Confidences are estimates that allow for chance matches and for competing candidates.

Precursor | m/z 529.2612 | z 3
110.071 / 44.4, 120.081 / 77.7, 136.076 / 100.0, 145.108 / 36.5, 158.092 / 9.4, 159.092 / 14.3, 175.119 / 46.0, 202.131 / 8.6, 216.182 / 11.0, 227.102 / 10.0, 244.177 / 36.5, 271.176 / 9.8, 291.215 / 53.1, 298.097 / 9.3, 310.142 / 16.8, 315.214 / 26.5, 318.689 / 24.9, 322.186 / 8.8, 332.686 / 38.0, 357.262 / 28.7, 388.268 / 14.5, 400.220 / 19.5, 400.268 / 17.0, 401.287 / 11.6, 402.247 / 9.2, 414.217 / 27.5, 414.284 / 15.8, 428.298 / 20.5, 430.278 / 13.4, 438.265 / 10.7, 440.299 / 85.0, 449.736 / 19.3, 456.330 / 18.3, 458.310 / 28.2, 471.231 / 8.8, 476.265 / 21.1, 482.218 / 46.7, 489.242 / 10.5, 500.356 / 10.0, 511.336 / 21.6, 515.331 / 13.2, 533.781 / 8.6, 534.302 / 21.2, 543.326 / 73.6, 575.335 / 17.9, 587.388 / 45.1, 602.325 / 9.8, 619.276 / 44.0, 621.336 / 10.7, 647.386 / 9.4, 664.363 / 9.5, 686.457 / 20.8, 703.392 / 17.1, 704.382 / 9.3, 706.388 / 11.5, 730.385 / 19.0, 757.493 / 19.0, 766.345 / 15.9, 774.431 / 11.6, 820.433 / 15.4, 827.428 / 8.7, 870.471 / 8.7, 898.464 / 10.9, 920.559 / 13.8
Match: [iTRAQ4plex]-GLIDYNFHC[Carbamidomethyl]FR
Conf.: secure, 99%
Not ruled out: -
Modifications: an iTRAQ 4-plex tag on the N-terminus and carbamidomethylation on C9
Chemical formula: C70[13C]3H104N19[15N]O18S
Error: -0.7 ppm
Share of listed intensity explained: 41%
Bond coverage: 10 of 10
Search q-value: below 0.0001
Measured neutral mass: 1584.762 Da
Residues the ladder does not order: none
Fragment ions: 110.071 imm. H; 120.081 imm. F; 136.076 imm. Y; 145.108 cleaved tag; 158.092 y1-NH3; 175.119 y1; 202.131 b1; 310.142 y4^2; 315.214 b2; 322.186 y2; 428.298 b3; 482.218 y3; 515.331 a4; 543.326 b4; 619.276 y4; 706.388 b5; 766.345 y5; 820.433 b6

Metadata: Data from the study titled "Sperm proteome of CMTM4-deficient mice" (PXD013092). The sample is from Mus musculus. Conditions of this sample: material: sperm; itraq mix: Cmtm4 knockout and wild type. Peptides were produced with trypsin as the protease. MS/MS acquired on Q Exactive.